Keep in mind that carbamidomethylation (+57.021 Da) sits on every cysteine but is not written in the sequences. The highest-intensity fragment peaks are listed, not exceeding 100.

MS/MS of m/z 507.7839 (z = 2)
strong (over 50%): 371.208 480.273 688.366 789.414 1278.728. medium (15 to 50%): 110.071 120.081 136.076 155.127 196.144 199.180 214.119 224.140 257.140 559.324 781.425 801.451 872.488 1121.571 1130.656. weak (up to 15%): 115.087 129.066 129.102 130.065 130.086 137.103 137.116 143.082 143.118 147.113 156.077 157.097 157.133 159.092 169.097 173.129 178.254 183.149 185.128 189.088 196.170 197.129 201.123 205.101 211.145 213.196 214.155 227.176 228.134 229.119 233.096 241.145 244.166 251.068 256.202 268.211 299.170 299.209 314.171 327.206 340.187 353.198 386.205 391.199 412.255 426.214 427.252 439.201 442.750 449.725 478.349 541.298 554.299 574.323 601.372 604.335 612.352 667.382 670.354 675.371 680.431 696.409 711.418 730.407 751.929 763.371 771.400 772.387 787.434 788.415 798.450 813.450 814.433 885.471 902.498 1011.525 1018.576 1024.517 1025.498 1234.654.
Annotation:
* 688.366 = y5
* 872.488 = y7
* 801.451 = y6
* 559.324 = y4
* 120.081 = imm. F
* 214.119 = b3
* 143.082 = b2
* 185.128 = y1
* 115.087 = a2
* 412.255 = y3
* 299.170 = y2
* 299.209 = a4
* 314.171 = int(ALE)
* 327.206 = b4
* 670.354 = y5-H2O
Match: AAALEFLNR[Label:13C(6)15N(4)]
ID confidence: 0.99
Lower-ranked matches: none in contention
Modifications: a heavy SILAC label on R9
Chemical formula: C39[13C]6H73N9[15N]4O13
Matched intensity: 21%
Bond coverage: 7 of 8

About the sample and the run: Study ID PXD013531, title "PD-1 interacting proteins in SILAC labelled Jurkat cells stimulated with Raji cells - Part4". The sample was prepared from Homo sapiens. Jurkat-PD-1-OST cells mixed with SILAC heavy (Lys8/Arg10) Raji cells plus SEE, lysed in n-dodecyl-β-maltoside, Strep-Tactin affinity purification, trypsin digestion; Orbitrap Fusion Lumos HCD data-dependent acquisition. Recorded for this sample: strain: Jurkat T cells with heavy-labelled Raji B cells; material: PD-1-OST affinity-purified complexes from cell lysate; extract: Strep-Tactin affinity purification. Enzyme used for proteolysis: trypsin. Spectrometer: Orbitrap Fusion Lumos. Processing: isotope clusters collapsed and converted to charge 1; other peaks left as measured.